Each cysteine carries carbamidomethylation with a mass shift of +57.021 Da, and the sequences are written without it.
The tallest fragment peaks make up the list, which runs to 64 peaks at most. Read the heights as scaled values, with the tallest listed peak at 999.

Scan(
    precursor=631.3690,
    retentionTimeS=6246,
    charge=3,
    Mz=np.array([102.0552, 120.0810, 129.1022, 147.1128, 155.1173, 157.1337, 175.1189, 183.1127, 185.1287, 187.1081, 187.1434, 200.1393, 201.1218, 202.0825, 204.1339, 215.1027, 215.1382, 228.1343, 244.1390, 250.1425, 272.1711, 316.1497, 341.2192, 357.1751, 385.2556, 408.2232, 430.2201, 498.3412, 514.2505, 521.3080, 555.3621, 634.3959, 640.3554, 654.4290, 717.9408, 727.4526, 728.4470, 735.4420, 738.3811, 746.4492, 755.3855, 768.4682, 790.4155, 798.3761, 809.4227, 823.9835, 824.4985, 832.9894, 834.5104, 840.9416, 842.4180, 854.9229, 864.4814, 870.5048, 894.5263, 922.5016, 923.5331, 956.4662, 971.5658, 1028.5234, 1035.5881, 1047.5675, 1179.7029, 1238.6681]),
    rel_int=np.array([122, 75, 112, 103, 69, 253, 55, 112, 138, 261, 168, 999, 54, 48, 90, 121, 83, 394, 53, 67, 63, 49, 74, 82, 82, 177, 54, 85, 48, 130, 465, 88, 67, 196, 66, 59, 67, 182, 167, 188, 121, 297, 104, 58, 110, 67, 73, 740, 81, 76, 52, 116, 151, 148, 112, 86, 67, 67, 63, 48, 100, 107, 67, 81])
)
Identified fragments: a2 (200.1393), y15^2+ (832.9894), y5 (555.3621), b2 (228.1343), y14^2+ (768.4682), VS internal (187.1081), y6 (654.4290), y8 (870.5048), imm. E (102.0552), TV-18 internal (183.1127), y4 (498.3412), b3 (357.1751), y3 (385.2556), b11 (1238.6681), b8 (923.5331), y15-18^2+ (823.9835), y11 (1179.7029), y13^2+ (717.9408), y2 (272.1711), y1 (175.1189), TV internal (201.1218), VSE internal (316.1497)
Putative peptide: NLETVRPIVSEVGLLPR, 0.99
PTMs: none
Formula: C84H146N24O25
Explained intensity: 52%
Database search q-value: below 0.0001
Observed mass: 1891.085 Da
Order taken from the database: N1-L2, V5-R6, P7-I8, S10-E11
Further peaks fit a co-eluting peptide: SRWPLDSNAETLIGFGK [z=3] - y1 (147.1128), y2 (204.1339), b2 (244.1390), y4 (408.2232), b3 (430.2201), y5 (521.3080), y6 (634.3959), b5 (640.3554), y7 (735.4420), b6 (755.3855), b7 (842.4180), y8 (864.4814)

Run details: For digestion, trypsin was used. Recorded with HCD fragmentation (instrument: Orbitrap Exploris 480).